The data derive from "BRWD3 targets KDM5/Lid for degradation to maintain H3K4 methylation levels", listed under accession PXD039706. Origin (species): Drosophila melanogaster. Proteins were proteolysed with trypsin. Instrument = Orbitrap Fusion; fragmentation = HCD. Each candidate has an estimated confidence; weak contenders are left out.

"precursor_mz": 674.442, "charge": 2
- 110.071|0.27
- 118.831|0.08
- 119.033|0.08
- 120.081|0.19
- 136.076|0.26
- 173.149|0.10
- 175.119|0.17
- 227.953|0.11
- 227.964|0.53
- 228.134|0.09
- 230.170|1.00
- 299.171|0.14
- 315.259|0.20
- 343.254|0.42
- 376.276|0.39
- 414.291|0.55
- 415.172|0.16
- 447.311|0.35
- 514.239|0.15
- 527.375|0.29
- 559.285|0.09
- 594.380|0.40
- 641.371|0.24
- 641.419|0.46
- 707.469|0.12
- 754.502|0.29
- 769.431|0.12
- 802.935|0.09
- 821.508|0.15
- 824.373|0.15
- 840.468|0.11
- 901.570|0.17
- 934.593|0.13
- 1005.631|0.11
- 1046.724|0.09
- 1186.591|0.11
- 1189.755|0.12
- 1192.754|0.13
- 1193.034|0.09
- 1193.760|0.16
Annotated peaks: 376.276 (y1 +K(+229.16)), 447.311 (y2 +A), 594.380 (y3 +F), 707.469 (y4 +I), 821.508 (y5 +N), 934.593 (y6 +L), 1005.631 (y7 +A), 343.254 (b1 +(+229.16)-L), 414.291 (b2 +A), 527.375 (b3 +L), 641.419 (b4 +N), 754.502 (b5 +I), 901.570 (b6 +F), 315.259 (a1), 228.134 (internal LN), 299.171 (internal ALN), 120.081 (imm F), 230.170 (cleaved tag)
Peptide call: (+229.16)-LALNIFAK(+229.16)
Match confidence: 99%
Alternative assignments: nothing close
Modified residues: a TMT 6/10/11-plex tag on the N-terminus and a TMT 6/10/11-plex tag on K8
Elemental formula: C59[13C]8H112N12[15N]2O14
Calculated mass: 1346.8692 Da
Source protein: Ribosome quality control complex subunit NEMF homolog (Clbn, Q9VBX1)
Organism: Drosophila melanogaster
Measured neutral mass: 1346.869 Da
Order not fixed by the main ion series: none